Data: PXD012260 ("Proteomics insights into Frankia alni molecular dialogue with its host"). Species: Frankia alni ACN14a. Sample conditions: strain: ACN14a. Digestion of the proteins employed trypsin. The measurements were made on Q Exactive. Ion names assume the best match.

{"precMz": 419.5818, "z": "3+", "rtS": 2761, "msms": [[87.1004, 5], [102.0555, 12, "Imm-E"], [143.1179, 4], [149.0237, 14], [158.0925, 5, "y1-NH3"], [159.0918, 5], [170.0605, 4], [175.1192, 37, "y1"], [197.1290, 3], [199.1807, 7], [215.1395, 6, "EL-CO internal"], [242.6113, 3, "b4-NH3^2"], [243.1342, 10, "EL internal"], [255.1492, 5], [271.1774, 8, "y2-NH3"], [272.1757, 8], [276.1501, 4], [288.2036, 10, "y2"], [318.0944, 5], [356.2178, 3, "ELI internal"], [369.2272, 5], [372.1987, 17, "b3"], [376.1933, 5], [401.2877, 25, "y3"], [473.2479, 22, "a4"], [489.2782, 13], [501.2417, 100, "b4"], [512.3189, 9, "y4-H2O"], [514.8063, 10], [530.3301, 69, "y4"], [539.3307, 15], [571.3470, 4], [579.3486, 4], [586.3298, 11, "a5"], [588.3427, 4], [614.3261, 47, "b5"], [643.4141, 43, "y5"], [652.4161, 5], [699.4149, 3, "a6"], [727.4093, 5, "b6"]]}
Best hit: RTNELIELLR (prob. 99%)
Error: -1.0 ppm
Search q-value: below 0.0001
Order taken from the database: R1-N3
Looks chimeric with: DSDLQIVISNR [z=3] - b3 318.0944, y3 376.1933, y4 489.2782, y5 588.3427